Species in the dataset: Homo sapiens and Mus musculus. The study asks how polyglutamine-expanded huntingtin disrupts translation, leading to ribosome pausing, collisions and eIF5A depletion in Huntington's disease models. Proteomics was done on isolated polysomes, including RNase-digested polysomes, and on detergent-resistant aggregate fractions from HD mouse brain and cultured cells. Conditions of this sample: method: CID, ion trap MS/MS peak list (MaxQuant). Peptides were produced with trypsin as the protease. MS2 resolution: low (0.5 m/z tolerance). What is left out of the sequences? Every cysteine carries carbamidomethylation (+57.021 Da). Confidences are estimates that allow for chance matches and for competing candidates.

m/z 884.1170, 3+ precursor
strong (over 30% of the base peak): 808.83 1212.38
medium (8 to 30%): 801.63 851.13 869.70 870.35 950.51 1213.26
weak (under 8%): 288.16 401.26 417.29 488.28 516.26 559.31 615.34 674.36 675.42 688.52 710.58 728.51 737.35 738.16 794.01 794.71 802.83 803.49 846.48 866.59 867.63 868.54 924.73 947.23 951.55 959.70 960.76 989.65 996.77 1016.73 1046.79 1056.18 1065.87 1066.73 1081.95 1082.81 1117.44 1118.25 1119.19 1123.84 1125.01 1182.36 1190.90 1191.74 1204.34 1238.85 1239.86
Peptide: NLPYK[Carbamyl]VTQDELKEVFEDAAEIR
Match probability: 55%
Other possibilities: NLPYKVTQDELK[Carbamyl]EVFEDAAEIR [20%]; [Carbamyl]-NLPYKVTQDELKEVFEDAAEIR [15%]
Protein match: Nucleolin (NCL, P19338)
Species: Homo sapiens
Measured neutral mass: 2649.329 Da
Fragment annotation (first sequence):
  674.36 y6
  803.49 y7
  950.51 y8
  947.23 y16++
  996.77 y17++
  1212.38 y20++
  808.83 y20+++
  801.63 b13++
  851.13 b14++
  924.73 b15++
  1046.79 b17++
  1182.36 b20++
  1238.85 b21++
  675.42 y6 M+1
  951.55 y8 M+1